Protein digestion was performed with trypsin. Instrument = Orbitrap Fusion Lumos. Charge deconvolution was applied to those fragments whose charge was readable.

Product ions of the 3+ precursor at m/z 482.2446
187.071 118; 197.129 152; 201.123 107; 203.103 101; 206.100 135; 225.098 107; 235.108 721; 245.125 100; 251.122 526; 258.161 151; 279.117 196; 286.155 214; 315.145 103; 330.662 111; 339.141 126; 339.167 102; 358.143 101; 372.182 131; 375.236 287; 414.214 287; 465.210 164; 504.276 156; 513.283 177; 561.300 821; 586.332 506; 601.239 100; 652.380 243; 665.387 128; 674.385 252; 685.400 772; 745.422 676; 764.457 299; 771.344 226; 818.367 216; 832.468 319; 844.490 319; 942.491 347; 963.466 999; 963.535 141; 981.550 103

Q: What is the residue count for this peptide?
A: Peptide length = 13 residues.

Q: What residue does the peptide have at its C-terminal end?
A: The residue is arginine (R).

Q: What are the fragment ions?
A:
| m/z | ion |
|---|---|
| 375.24 | y3 +ISR |
| 504.28 | y4 +E |
| 561.30 | y5 +G |
| 674.39 | y6 +I |
| 745.42 | y7 +A |
| 844.49 | y8 +V |
| 981.55 | y9 +H |
| 601.24 | b5 |
| 771.34 | b7 +VA |
| 245.13 | y2-NH3 |
| 963.54 | y9-H2O |
| 235.11 | a2 |
| 339.14 | internal NSH |

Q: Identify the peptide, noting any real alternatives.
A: DFNSHVAIGEISR (prob. 99%)

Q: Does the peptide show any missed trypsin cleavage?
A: No missed sites.

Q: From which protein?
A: AP-1 accessory protein LAA1 (LAA1, P39526), residues 1085 to 1097.